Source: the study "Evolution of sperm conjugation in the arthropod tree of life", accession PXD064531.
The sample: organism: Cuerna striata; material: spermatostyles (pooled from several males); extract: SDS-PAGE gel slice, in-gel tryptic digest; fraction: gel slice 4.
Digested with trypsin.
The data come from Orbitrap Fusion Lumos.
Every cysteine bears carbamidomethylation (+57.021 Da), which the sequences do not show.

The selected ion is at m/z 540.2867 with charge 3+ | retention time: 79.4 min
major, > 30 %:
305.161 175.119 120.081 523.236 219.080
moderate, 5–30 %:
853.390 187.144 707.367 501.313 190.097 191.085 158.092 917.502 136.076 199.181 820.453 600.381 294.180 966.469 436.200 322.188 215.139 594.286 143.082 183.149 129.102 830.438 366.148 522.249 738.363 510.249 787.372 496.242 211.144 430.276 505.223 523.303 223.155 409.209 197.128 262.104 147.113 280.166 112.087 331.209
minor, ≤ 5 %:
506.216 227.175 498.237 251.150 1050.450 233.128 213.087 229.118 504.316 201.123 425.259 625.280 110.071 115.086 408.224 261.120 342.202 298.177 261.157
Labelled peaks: 112.09 Imm-R-NH3 | 158.09 y1-NH3 | 175.12 y1 | 187.14 a2 | 197.13 b2-H2O | 215.14 b2 | 331.21 y3 | 430.28 y4 | 501.31 y5 | 600.38 y6
Ranking: {"TIMDVTETQVAVVGR": "90%"}
Chemical formula: C68H119N19O24S
Monoisotopic mass: 1617.8396 Da
Error: -0.8 ppm
Intensity explained: 22%
Cleavages seen: 6 of 14
From protein: Uncharacterized protein (g.16397, A0A1B6FN05)
Position in protein: 187-201
Stretches of unproven order: T1-I2, M3-Q9, V13-G14
Probable co-eluting peptide: YPLLADFNK, charge 2, m/z 540.79; its peaks: 147.11 y1 | 261.16 y2 | 408.22 y3 | 594.29 y5 | 707.37 y6 | 820.45 y7 | 917.50 y8